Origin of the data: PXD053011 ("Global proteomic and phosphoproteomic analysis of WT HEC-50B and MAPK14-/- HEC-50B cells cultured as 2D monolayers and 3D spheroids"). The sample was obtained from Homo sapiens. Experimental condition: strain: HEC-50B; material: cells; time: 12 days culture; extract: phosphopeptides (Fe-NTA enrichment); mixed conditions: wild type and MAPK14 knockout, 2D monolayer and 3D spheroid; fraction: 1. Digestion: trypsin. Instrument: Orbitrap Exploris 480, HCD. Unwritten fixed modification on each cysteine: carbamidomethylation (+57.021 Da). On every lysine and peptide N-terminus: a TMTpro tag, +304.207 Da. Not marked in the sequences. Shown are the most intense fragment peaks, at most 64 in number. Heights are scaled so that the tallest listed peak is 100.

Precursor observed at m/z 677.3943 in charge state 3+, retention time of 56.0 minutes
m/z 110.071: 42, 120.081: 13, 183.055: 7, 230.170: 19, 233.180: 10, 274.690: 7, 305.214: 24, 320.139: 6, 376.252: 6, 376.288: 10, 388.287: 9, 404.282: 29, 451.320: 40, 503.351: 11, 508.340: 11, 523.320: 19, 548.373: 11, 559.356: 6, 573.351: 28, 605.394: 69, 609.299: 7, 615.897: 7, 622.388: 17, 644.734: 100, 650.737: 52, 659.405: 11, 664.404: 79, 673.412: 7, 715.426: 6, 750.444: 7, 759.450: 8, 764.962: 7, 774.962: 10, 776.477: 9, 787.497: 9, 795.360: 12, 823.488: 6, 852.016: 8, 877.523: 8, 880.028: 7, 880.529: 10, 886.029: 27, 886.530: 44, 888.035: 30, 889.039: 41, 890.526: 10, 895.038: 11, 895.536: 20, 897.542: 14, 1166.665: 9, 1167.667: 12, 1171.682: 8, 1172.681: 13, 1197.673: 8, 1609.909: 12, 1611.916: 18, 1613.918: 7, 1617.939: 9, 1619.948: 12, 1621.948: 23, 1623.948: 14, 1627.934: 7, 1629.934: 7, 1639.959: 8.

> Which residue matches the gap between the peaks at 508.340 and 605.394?
Subtraction gives 97.054, which matches the residue mass of proline (P) (97.053).

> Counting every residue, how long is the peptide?
Number of residues: 13.

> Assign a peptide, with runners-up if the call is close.
VVSSVNVRLS[+79.9663]PGK
Reliability: very strong

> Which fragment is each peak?
ion	m/z
precursor-H3PO4+++	644.734
b(10)-H3PO4++	664.404
y(3)	605.394
y(1)	451.320
b(1)	404.282
b(8)++	573.351
tag ion	305.214
b(2)	503.351
y(2)	508.340
b(4)-H2O	659.405
b(6)	890.526
a(1)	376.288
y(5)-H3PO4	787.497
b(5)	776.477
y(12)-H3PO4++	764.962
y(11)-H3PO4++	715.426

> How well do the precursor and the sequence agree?
By calculation the m/z is 677.3934, which means an error of +1.4 ppm.

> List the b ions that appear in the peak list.
b1, b2, b5, b6 and b8.